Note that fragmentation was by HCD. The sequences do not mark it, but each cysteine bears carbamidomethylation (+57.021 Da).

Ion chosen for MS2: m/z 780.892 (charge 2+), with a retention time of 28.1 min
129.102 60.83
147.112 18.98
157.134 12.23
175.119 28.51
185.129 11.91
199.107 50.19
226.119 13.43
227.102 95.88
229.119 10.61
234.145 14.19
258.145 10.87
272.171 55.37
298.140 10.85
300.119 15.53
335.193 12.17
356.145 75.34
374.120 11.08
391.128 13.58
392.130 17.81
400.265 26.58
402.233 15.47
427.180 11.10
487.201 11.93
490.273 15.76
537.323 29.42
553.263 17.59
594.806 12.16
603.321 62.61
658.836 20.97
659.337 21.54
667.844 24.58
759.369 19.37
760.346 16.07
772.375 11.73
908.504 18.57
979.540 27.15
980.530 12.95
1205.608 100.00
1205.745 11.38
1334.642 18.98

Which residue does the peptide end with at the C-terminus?
The residue is arginine (R).

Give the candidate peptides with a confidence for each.
  PEEPEAENKHKPR (prob. 0.99)

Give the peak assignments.
y1 175.119
a2 199.107
b2 227.102
y2 272.171
internal PEA 298.140
b3 356.145
y3 400.265
internal EPEA 427.180
y8++ 490.273
y4 537.323
y10-NH3++ 594.806
y10++ 603.321
y11-H2O++ 658.836
y11-H2O++ isotope 659.337
y11++ 667.844
precursor-NH3++ 772.375
y7 908.504
y8 979.540

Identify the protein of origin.
Lon protease homolog, mitochondrial (LONP1, P36776), residues 224 to 236.